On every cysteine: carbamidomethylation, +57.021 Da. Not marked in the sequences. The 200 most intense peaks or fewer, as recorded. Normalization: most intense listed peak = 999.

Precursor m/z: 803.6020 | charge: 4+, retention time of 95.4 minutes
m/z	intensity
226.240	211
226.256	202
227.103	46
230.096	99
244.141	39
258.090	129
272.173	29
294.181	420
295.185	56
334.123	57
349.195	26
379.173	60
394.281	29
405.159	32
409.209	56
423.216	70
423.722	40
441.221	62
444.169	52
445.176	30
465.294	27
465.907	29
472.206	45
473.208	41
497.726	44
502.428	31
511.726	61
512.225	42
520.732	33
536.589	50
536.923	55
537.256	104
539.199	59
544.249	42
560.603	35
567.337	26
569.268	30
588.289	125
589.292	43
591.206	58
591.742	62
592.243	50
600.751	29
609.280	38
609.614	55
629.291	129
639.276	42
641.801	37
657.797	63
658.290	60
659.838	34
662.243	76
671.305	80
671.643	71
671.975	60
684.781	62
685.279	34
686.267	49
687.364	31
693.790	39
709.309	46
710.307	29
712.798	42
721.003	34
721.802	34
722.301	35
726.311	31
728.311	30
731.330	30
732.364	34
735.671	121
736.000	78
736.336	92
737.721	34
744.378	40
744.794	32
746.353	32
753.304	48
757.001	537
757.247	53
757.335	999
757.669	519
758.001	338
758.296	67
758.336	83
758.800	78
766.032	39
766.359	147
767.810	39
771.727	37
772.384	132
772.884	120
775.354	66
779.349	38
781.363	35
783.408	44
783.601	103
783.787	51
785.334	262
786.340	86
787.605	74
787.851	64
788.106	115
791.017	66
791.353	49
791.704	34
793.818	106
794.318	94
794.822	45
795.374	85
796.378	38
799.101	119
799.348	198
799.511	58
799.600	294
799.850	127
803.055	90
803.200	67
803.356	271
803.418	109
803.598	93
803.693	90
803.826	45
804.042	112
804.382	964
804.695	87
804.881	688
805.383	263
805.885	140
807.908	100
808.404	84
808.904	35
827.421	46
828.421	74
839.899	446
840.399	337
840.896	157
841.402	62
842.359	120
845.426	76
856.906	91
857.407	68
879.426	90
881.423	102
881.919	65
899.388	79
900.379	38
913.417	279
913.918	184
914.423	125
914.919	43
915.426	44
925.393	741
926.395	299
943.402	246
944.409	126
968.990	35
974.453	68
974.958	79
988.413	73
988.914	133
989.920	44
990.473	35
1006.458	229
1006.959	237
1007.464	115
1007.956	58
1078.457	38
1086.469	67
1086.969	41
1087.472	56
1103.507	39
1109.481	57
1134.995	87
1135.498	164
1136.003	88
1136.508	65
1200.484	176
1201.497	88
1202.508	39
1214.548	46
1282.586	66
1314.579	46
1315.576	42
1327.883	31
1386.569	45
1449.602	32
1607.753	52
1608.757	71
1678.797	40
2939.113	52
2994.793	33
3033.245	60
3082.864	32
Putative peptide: SRNT[Phospho]FVGTPCWM[Oxidation]APEVM[Oxidation]QQLHGYDFK - fair, 80% / S[Phospho]RNTFVGTPCWM[Oxidation]APEVM[Oxidation]QQLHGYDFK - speculative, 20%
Peak labels (first sequence): [(227.10, "PE internal"), (230.10, "PC-28 internal"), (244.14, "b2"), (258.09, "PC internal"), (294.18, "y2"), (295.19, "y2+i"), (334.12, "WM[Oxidation] internal"), (405.16, "WM[Oxidation]A internal"), (409.21, "y3"), (423.22, "b8-98^2"), (441.22, "b4-98"), (444.17, "PCW internal"), (445.18, "M[Oxidation]APE internal"), (472.21, "b8^2"), (473.21, "PEVM[Oxidation] internal"), (511.73, "b9-18^2"), (512.23, "b9-18^2+i"), (520.73, "b9^2"), (536.59, "y13^3"), (536.92, "y13^3+i"), (537.26, "y13^3+2i"), (539.20, "b4"), (588.29, "b5-98"), (589.29, "b5-98+i"), (591.21, "PCWM[Oxidation] internal"), (591.74, "b10-18^2"), (592.24, "b10-18^2+i"), (600.75, "b10^2"), (609.28, "y15^3"), (609.61, "y15^3+i"), (629.29, "y5"), (641.80, "y10^2"), (662.24, "PCWM[Oxidation]A internal"), (671.31, "y16^3"), (671.64, "y16^3+i"), (671.98, "y16^3+2i"), (684.78, "b11-18^2"), (685.28, "b11-18^2+i"), (686.27, "b5"), (687.36, "b6-98"), (693.79, "b11^2"), (744.38, "b7-98"), (757.00, "y18^3"), (757.34, "a6"), (758.30, "b12-18^2"), (758.80, "b12-17^2"), (766.36, "y6"), (785.33, "b6"), (786.34, "b6+i"), (787.61, "p-64^4"), (787.85, "p-64^4+i"), (788.11, "p-64^4+2i"), (793.82, "b13-18^2"), (794.32, "b13-18^2+i"), (794.82, "b13-18^2+2i"), (795.37, "y13-18^2"), (799.10, "p-18^4"), (799.35, "p-17^4"), (799.60, "p-17^4+i"), (799.85, "p-17^4+2i"), (803.60, "p^4"), (839.90, "y14^2"), (840.40, "y14^2+i"), (840.90, "y14^2+2i"), (841.40, "y14^2+3i"), (842.36, "b7"), (845.43, "b8-98"), (881.42, "y15-64^2"), (881.92, "y15-64^2+i"), (913.42, "y15^2"), (913.92, "y15^2+i"), (914.42, "y15^2+2i"), (914.92, "y15^2+3i"), (925.39, "b8-18"), (926.40, "b8-18+i"), (943.40, "b8"), (944.41, "b8+i"), (974.45, "y16-64^2"), (974.96, "y16-64^2+i"), (990.47, "y8-17"), (1006.46, "y16^2"), (1006.96, "y16^2+i"), (1007.46, "y16^2+2i"), (1086.47, "y17^2"), (1086.97, "y17^2+i"), (1087.47, "y17^2+2i"), (1135.00, "y18^2"), (1135.50, "y18^2+i"), (1136.00, "y18^2+2i"), (1136.51, "y18^2+3i"), (1200.48, "b10"), (1201.50, "b10+i"), (1202.51, "b10+2i"), (1282.59, "y10"), (1386.57, "b11"), (1607.75, "y13"), (1608.76, "y13+i"), (1678.80, "y14")]

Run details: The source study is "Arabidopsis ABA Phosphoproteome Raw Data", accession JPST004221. Sample source (organism): Arabidopsis thaliana. The study tracks how the Arabidopsis phosphoproteome responds to abscisic acid over time in shoots and roots. Two-week-old wild-type Col-0 seedlings were treated with 50 µM ABA for 0, 15, 30 and 90 min, with three independent biological replicates per condition. Sample conditions: strain: Col-0; genotype: wild type; material: shoot; treatment: abscisic acid (ABA); dose: 50 µM; time: 90 min; extract: phosphopeptide enrichment (HAMMOC). The peptides result from digestion with trypsin. Instrument and fragmentation method: Q Exactive, HCD.